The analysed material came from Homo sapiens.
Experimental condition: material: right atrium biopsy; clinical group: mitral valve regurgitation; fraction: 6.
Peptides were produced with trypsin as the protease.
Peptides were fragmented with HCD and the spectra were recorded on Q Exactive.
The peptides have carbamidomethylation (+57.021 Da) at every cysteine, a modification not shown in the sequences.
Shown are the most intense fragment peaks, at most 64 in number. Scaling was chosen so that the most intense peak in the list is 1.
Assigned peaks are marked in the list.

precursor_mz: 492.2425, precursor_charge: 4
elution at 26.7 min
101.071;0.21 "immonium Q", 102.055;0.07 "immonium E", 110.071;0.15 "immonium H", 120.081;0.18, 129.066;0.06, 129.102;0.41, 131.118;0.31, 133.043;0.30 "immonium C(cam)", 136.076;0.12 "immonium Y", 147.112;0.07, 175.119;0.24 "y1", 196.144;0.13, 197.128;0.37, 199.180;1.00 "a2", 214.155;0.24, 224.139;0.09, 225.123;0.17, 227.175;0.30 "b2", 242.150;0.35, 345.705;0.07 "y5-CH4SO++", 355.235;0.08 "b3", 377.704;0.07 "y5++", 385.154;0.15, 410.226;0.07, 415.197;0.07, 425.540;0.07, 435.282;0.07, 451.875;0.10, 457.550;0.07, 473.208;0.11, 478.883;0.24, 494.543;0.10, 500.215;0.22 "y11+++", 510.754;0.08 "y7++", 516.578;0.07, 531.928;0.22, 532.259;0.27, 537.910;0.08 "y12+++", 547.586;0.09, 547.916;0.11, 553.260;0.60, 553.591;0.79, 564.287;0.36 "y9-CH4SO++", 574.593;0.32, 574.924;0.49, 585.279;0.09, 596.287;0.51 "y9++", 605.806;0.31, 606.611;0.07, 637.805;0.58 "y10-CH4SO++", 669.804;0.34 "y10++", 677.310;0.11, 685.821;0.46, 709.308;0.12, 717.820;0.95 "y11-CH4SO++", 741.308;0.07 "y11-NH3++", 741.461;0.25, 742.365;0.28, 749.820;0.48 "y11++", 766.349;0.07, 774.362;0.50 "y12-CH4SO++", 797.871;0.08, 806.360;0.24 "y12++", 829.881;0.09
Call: ILQLCM[+15.9949]GNHELYM[+15.9949]RR
Certainty: high
Chemical formula: C82H136N26O24S3
Calculated mass: 1964.9383 Da
Mass error: +1.3 ppm
Explained intensity: 46%
Backbone bonds with an ion: 8 of 14
From protein: Ezrin (EZR, P15311)
Location: 280-294
Protein's organism: Homo sapiens
Residues the ladder does not order: G7-N8, H9-E10, L11-R14